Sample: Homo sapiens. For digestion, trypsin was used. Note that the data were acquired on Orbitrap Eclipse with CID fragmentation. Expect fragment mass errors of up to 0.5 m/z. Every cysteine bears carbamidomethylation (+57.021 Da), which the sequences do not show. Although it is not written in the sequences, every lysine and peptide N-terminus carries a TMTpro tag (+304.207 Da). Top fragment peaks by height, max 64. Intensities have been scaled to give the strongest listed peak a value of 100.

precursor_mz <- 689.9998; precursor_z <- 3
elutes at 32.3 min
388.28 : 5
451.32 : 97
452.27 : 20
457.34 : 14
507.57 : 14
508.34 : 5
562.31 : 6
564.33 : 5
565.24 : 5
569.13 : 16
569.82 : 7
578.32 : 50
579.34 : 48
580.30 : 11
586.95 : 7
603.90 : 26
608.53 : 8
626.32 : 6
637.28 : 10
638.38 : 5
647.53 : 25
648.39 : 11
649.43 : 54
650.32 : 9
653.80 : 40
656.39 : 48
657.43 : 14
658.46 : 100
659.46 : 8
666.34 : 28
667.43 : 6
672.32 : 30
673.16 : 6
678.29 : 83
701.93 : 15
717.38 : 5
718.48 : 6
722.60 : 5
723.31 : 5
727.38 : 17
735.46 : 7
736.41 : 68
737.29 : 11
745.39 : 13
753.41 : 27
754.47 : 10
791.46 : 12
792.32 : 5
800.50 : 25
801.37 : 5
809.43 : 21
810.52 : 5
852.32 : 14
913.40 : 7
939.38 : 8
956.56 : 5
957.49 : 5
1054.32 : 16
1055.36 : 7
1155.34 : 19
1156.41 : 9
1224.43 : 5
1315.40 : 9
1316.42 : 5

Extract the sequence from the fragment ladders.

The precursor is at m/z 689.9998, its charge is 3+, and its neutral mass is 2066.978 Da.

y ions read from the C-terminal end; the starting point is water plus a proton (19.018):
y1 451.32: +432.30 = K(+304.21)
y2 579.34: +128.02 = Q
y3 666.34: +87.00 = S
y4 753.41: +87.07 = S
y5 913.40: +159.99 = C(+57.02)
From the last y ion to the intact peptide (MH+): 1154.58 = an unread stretch

In the b series, reading runs from the N-terminus and begins at a proton (1.007):
b 723.31: +722.30 = an unread stretch
b 852.32: +129.01 = E
b 939.38: +87.06 = S
b 1054.32: +114.94 = D
b 1155.34: +101.02 = T
b 1315.40: +160.06 = C(+57.02)

Sequence with mass gaps: (722.30 Da)ESDTCSSQK.

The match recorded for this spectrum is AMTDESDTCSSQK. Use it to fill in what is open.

(+304.21)-AMTD accounts for the 722.30 gap (calc. 722.359).
Total: 2066.975 Da calculated, 2066.978 Da from the precursor.

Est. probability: 0.99
Peak identities: 451.32 [y(1)] | 452.27 [y(1) isotope] | 457.34 [y(5) 2+] | 507.57 [y(6) 2+] | 562.31 [y(2)-NH3] | 565.24 [y(7) 2+] | 578.32 [b(8) 2+] | 579.34 [y(2)] | 608.53 [y(8) 2+] | 649.43 [b(9)-H2O 2+] | 658.46 [b(9) 2+] | 666.34 [y(3)] | 667.43 [y(3) isotope] | 701.93 [b(10) 2+] | 723.31 [b(4)] | 735.46 [y(4)-H2O] | 736.41 [b(11)-H2O 2+] | 745.39 [b(11) 2+] | 753.41 [y(4)] | 754.47 [y(4) isotope] | 800.50 [b(12)-H2O 2+] | 809.43 [b(12) 2+] | 852.32 [b(5)] | 913.40 [y(5)] | 939.38 [b(6)] | 1054.32 [b(7)] | 1055.36 [b(7) isotope] | 1155.34 [b(8)] | 1156.41 [b(8) isotope] | 1315.40 [b(9)] | 1316.42 [b(9) isotope]